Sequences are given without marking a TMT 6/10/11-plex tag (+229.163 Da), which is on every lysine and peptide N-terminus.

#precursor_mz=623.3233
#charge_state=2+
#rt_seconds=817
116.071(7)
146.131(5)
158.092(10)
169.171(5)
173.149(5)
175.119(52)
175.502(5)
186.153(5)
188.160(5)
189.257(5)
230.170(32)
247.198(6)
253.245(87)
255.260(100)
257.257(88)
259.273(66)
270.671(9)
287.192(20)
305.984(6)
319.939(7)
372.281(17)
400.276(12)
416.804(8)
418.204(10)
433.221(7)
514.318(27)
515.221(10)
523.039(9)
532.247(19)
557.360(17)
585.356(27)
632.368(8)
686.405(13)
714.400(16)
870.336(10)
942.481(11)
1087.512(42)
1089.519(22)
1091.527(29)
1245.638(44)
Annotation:
175.119,y1
418.204,y3
532.247,y4
287.192,b1
400.276,b2
514.318,b3
585.356,b4
714.400,b5
942.481,b7
158.092,y1-NH3
515.221,y4-NH3
372.281,a2
557.360,a4
686.405,a5
1245.638,precursor
230.170,cleaved tag
Best candidate: GINAENNER
Match probability: 99%
Modifications: only the fixed ones
Calculated mass: 1244.6312 Da
Measured neutral mass: 1244.632 Da
Cleavage: one end was not made by the enzyme

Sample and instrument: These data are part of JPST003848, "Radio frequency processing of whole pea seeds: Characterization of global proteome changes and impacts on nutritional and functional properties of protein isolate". Sample source (organism): Lathyrus oleraceus subsp. oleraceus. Sample details: material: seed protein isolate. The protease here was trypsin. MS instrument: Q Exactive.